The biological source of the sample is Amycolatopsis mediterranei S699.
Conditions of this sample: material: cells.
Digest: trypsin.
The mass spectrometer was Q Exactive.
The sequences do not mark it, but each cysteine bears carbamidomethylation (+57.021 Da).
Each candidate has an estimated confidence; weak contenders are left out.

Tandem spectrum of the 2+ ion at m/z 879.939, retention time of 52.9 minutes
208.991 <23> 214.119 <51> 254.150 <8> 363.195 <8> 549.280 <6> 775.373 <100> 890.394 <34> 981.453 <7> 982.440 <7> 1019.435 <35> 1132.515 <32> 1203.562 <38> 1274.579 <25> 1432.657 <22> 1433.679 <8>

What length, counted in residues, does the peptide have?
It has 16 residues.

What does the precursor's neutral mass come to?
Using (m/z − 1.00728) × 2, the mass is 1757.863 Da.

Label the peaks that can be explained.
m/z 214.119: b2+
m/z 363.195: y3+
m/z 549.280: y4+
m/z 775.373: y6+
m/z 890.394: y7+
m/z 1019.435: y8+
m/z 1132.515: y9+
m/z 1203.562: y10+
m/z 1274.579: y11+
m/z 1432.657: y13+

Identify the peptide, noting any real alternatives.
- VNLGTAALEDPEWTSR (0.99)

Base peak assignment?
Assignment for m/z 775.373: y6+, i.e. the last 6 residues (PEWTSR), charge 1+.